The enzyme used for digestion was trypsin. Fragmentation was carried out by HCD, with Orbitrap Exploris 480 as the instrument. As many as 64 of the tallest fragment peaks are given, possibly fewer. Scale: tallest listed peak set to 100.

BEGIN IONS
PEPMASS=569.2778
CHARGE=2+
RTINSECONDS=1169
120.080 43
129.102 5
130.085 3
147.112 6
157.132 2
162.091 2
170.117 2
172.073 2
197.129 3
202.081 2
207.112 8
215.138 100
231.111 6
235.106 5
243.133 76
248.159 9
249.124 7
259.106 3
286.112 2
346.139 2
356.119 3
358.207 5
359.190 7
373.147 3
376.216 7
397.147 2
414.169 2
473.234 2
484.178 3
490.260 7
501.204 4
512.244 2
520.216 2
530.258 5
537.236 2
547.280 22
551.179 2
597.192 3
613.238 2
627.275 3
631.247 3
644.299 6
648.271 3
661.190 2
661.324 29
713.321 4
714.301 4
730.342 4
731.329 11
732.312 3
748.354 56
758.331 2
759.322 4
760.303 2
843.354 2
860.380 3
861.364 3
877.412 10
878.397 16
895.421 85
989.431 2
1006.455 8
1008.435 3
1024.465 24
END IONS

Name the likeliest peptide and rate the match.
- IEFSNGNQTK (high)

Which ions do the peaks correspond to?
a2 215.138; y8 895.421; b2 243.133; y7 748.354; immonium F 120.080; y6 661.324; y9 1024.465; y5 547.280; y8-NH3 878.397; y7-NH3 731.329; y8-H2O 877.412; y2 248.159; internal-FS-CO 207.112; y9-H2O 1006.455; y4 490.260; y3-NH3 359.190; y3 376.216; y6-NH3 644.299; y1 147.112; internal-FS 235.106; y3-H2O 358.207; y1-H2O 129.102; y5-NH3 530.258; y7-H2O 730.342; y1-NH3 130.085; internal-SNGN 373.147; y4-NH3 473.234; internal-SN 202.081; internal-NGNQ 414.169; internal-NGN 286.112

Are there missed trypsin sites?
Missed cleavages: none.

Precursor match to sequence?
Using the theoretical m/z of 569.2804, one obtains an error of -4.5 ppm.